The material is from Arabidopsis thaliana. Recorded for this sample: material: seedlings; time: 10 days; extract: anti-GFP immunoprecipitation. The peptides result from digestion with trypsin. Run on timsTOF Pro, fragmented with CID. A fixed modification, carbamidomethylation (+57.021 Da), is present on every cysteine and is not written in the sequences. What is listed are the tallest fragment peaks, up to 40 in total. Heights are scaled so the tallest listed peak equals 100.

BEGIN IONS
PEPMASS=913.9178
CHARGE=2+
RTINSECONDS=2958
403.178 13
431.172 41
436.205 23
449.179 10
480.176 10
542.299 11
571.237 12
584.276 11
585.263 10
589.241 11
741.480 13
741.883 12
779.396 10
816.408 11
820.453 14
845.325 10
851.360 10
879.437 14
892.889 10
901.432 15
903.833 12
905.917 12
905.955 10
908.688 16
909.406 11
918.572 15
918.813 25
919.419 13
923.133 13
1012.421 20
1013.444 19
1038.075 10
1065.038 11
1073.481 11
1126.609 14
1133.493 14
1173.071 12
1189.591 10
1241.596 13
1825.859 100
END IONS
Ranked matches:
* CGNVASILSFNDNMER (confidence 0.60)
Observed mass: 1825.821 Da
Marked peaks: 403.178 (a4+), 431.172 (b4+), 571.237 (b6-H2O+), 589.241 (b6+), 1012.421 (y8+)